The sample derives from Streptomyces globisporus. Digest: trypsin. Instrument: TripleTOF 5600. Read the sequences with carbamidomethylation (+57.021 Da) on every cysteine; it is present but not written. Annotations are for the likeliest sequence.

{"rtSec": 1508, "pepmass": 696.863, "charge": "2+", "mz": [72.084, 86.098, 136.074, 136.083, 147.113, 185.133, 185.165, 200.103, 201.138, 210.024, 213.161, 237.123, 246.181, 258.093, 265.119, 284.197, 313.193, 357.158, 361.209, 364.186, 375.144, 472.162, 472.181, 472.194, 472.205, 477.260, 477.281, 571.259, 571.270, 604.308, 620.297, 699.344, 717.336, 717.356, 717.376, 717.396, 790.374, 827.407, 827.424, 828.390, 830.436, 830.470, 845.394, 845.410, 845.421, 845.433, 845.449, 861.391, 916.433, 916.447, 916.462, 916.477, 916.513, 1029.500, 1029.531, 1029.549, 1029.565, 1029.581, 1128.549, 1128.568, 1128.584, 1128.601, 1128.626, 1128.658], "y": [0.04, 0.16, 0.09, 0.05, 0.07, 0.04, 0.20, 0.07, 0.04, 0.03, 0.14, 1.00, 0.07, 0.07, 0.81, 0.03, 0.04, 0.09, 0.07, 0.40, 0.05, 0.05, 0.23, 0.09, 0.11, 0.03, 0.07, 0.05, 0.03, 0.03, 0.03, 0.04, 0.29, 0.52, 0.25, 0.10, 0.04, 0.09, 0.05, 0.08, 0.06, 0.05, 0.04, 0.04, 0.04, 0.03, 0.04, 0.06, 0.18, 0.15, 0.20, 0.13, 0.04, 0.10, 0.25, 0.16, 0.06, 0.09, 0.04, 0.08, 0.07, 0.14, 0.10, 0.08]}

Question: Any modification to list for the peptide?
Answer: No modification to report.

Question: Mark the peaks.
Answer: 86.10 [Imm-L/I], 136.07 [Imm-Y], 147.11 [y1], 185.17 [internal-VI-CO], 200.10 [internal-AQ], 213.16 [internal-VI], 237.12 [a2], 246.18 [y2], 258.09 [internal-PC], 265.12 [b2], 284.20 [internal-VIA], 357.16 [internal-PCV], 361.21 [y3], 364.19 [b3], 620.30 [y5], 699.34 [y6-H2O], 717.36 [y6], 827.41 [y7-H2O], 828.39 [y7-NH3], 845.42 [y7], 916.43 [b8-NH3], 916.46 [y8], 1029.53 [y9], 1128.60 [y10]

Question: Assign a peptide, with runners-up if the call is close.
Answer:
#1 TYVIAQPCVDVK - 99%

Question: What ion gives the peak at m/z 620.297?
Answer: The signal at m/z 620.297 corresponds to y5, namely the last 5 residues (CVDVK), charge 1+.

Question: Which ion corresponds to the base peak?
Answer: Peak m/z 237.123 -> a2: the first 2 residues (TY), charge 1+, minus CO.

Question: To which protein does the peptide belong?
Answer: Ferredoxin (D3105_24600, A0A2U8NLE4), residues 2 to 13 (shared; other genes: 1).

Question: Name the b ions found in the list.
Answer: b2 and b3.